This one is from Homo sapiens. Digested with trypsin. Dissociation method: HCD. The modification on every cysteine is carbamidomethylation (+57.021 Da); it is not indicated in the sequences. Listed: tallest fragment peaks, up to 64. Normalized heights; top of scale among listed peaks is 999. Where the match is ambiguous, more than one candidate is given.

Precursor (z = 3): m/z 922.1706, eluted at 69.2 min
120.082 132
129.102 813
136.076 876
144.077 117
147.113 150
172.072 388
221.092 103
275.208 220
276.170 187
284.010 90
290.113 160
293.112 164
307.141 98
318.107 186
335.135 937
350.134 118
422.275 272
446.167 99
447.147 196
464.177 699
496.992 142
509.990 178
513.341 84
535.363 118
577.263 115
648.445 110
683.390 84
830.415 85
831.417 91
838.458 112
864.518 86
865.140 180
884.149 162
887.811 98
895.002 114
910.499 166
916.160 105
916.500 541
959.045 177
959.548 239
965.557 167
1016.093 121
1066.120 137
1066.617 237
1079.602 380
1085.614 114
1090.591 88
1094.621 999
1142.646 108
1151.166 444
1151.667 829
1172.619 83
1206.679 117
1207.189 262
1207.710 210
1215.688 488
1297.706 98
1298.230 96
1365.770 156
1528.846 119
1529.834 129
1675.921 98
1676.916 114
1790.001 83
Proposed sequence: NGYEIGTIKLFYSAKNTSELLFKK
Posterior probability: 0.99
Not ruled out: n/a
Modifications: none; Formula: C129H202N30O37; Monoisotopic mass: 2763.4847 Da; Error: +1.9 ppm; Explained intensity: 88%; Cleavages seen: 20 of 23; Protein: Oxidoreductase NAD-binding domain-containing protein 1 (OXNAD1, Q96HP4); Location: 203-226; Organism: Homo sapiens; Neutral mass: 2763.490 Da; Residues the ladder does not order: T7-I8, S13-A14, S18-E19
Assigned peaks:
y19^2: 1094.62
b3: 335.14
immonium Y: 136.08
y20^2 iso1: 1151.67
y1-H2O: 129.10
b4: 464.18
p-NH3^3: 916.50
y21^2: 1215.69
y20^2: 1151.17
b2: 172.07
y9: 1079.60
y3: 422.28
y21-NH3^2: 1207.19
y16^2 iso1: 959.55
y18^2 iso1: 1066.62
y2: 275.21
y10: 1207.71
b4-NH3: 447.15
int(FK): 276.17
b3-NH3: 318.11
y16^2: 959.05
y8: 965.56
int(YE): 293.11
y23^3: 884.15
y12: 1365.77
y1: 147.11
y18^2: 1066.12
immonium F: 120.08
y13: 1528.85
int(GYE): 350.13
y4: 535.36
a2: 144.08
y21-H2O^2: 1206.68
b5: 577.26
y15^2: 895.00
y14 iso1: 1676.92
y19-H2O^2: 1085.61
y14^2: 838.46
y5: 648.45
y20-NH3^2: 1142.65
p-H2O^3: 916.16
int(GY): 221.09
b4-H2O: 446.17
a3: 307.14
y14: 1675.92
b8-H2O iso1: 831.42
y7: 864.52
b8-H2O: 830.42
y12^2: 683.39